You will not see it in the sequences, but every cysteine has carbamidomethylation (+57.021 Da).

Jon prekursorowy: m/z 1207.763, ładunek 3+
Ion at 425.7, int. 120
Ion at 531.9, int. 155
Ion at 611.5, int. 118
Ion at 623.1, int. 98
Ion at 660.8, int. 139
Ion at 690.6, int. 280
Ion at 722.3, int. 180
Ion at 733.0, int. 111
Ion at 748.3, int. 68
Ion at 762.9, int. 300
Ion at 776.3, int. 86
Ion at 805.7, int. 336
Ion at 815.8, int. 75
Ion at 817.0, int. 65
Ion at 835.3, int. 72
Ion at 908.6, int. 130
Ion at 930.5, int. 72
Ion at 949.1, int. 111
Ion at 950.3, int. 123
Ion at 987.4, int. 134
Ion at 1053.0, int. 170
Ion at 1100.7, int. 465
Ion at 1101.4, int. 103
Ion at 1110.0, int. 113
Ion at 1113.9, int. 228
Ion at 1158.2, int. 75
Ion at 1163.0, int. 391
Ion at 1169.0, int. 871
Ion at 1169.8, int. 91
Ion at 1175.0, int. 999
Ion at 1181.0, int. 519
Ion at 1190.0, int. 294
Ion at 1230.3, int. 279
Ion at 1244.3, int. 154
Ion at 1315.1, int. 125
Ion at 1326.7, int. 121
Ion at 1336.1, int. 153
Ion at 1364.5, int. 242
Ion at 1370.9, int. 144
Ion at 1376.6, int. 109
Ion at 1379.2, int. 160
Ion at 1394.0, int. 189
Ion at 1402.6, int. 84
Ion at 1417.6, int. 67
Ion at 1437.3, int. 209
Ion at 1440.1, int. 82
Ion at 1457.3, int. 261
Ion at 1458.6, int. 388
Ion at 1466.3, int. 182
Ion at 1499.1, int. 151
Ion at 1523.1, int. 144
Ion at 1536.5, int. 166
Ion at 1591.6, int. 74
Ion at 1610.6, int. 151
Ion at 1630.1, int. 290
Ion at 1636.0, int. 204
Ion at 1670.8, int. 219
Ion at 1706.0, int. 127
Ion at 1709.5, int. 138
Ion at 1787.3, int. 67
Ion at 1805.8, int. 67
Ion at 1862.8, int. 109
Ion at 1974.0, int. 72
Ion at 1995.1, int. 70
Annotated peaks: 531.9 = y5+; 1499.1 = y13+; 1630.1 = y14+; 815.8 = y14++; 908.6 = y16++; 1230.3 = y21++; 1394.0 = y24++; 1437.3 = y25++; 660.8 = b8+; 748.3 = b9+; 835.3 = b10+; 1181.0 = b23++; 1466.3 = b27++; 1709.5 = b32++; 1163.0 = y11-H3PO4+; 1315.1 = y12-NH3+; 1787.3 = b18-H2O+; 987.4 = b20-H2O++; 1417.6 = b27-H3PO4++; 1457.3 = b27-H2O++; 1536.5 = b29-H2O++; 1636.0 = b31-H2O++; 1101.4 = y19++ or y10+; 1175.0 = prec-H3PO4+++
Assignment: EGGGDSSASSPTEEEQEQGEMS(+79.97)ACS(+79.97)DEGTAQEGK [70%]; else EGGGDSSASSPT(+79.97)EEEQEQGEMSACS(+79.97)DEGTAQEGK [10%]

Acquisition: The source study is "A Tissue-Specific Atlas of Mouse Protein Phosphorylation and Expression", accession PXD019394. The sample comes from Mus musculus. Recorded for this sample: run type: fraction series; material: testis; extract: phosphopeptides, SCX-IMAC enrichment; fraction: 2. Cleaved with trypsin. Spectra were recorded on LTQ Orbitrap using CID fragmentation. Low-resolution MS/MS; allow 0.5 m/z on fragment masses.